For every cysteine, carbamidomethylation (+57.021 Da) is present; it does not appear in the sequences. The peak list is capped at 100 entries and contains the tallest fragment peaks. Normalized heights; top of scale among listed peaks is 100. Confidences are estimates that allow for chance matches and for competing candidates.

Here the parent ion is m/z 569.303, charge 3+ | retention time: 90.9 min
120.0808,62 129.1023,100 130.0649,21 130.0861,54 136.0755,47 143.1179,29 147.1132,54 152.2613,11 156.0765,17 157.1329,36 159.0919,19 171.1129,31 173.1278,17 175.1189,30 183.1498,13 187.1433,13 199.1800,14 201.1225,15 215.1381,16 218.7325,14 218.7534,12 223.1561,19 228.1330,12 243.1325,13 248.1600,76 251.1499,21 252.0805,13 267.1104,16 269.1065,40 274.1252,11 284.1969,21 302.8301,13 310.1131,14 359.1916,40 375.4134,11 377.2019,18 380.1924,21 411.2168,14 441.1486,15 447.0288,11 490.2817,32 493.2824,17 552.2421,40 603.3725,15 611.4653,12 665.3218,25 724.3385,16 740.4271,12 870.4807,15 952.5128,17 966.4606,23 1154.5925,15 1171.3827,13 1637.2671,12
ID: LGIMHGDIEHLIETK (confidence 0.99)
Bond coverage: 10 of 14 | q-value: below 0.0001
Fragment matches:
  129.1023 y1-H2O
  130.0861 y1-NH3
  143.1179 a2
  147.1132 y1
  171.1129 b2
  248.1600 y2
  284.1969 b3
  310.1131 internal HGD
  359.1916 y3-H2O
  377.2019 y3
  380.1924 internal IEH
  490.2817 y4
  603.3725 y5
  724.3385 b7
  740.4271 y6
  966.4606 b9
  1154.5925 y10

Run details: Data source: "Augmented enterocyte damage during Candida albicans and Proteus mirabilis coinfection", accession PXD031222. The study covers Candida albicans and Proteus mirabilis HI4320. Recorded for this sample: strain: HI4320; medium: KBM cell culture medium; treatment: none (unconditioned medium); time: 5 h. The proteins had been digested by trypsin. Instrument | Q Exactive HF.